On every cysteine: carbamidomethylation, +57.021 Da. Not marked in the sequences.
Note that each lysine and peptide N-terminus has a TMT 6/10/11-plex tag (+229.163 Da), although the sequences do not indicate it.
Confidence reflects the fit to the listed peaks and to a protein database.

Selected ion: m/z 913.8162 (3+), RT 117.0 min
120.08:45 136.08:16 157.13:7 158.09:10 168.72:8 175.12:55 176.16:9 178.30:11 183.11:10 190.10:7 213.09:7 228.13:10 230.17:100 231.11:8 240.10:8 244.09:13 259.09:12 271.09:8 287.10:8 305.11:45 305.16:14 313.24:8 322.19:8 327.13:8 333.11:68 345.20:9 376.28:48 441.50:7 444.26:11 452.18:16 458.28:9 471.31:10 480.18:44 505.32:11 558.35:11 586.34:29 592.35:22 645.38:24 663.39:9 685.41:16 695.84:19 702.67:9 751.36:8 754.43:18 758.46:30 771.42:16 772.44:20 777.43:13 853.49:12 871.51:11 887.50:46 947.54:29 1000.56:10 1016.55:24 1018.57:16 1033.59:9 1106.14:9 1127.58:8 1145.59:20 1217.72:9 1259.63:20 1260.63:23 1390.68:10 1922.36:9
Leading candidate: IQSSLEEENMFAIAGINASEK (confidence 0.99)
Modified residues: only the fixed ones | Chemical formula: C113[13C]8H197N27[15N]2O40S | Calculated monoisotopic mass: 2738.4202 Da | Bond coverage: 16 of 20 | Observed mass: 2738.427 Da | Residues the ladder does not order: I1-Q2, F11-I13, G15-I16
Assignments: 230.17 (cleaved tag); 376.28 (y1); 887.50 (b6); 120.08 (imm(F)); 758.46 (b5); 947.54 (y7); 1016.55 (b7); 645.38 (b4); 1260.63 (b9 13C); 592.35 (y3); 1259.63 (b9); 1145.59 (b8); 1018.57 (y8); 777.43 (y5); 505.32 (y2); 558.35 (b3); 471.31 (b2); 1000.56 (y8-18); 1390.68 (b10); 663.39 (y4); 1127.58 (b8-18)

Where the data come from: The sample is from Mus musculus. The sample: material: spinal cord, Triton X-100 insoluble fraction; extract: 0.5% Triton X-100 insoluble fraction. Digestion protease: trypsin. The instrument was Orbitrap Fusion Lumos.